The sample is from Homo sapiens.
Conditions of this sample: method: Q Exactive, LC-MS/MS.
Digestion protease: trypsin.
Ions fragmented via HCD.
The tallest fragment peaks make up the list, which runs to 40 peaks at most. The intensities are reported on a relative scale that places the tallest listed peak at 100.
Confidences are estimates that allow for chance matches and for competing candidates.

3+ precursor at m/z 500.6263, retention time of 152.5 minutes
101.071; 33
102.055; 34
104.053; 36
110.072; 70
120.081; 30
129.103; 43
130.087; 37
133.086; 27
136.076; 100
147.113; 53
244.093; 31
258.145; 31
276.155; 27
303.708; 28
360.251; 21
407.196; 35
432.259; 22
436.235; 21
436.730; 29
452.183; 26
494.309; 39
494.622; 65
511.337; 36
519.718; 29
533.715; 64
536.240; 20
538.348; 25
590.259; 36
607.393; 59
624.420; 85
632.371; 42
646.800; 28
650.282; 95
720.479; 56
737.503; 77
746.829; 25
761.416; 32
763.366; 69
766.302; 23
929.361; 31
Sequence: QIRILLLNEMEK
Match confidence: almost certain, 99%
Precursor mass error: +2.0 ppm; Explained intensity: 60%; Organism: Homo sapiens; Observed mass: 1498.857 Da; Order not fixed by the main ion series: Q1-I4
Assigned peaks: 147.113 y_1; 276.155 y_2; 407.196 y_3; 536.240 y_4; 650.282 y_5; 763.366 y_6; 511.337 b_4; 624.420 b_5; 737.503 b_6; 129.103 y_1-H2O; 130.087 y_1-NH3; 258.145 y_2-H2O; 494.309 b_4-NH3; 607.393 b_5-NH3; 303.708 b_5-H2O^2+; 720.479 b_6-NH3; 360.251 b_6-H2O^2+; 101.071 a_1; 494.622 prec-H2O^3+; 244.093 int NE; 102.055 imm E; 104.053 imm M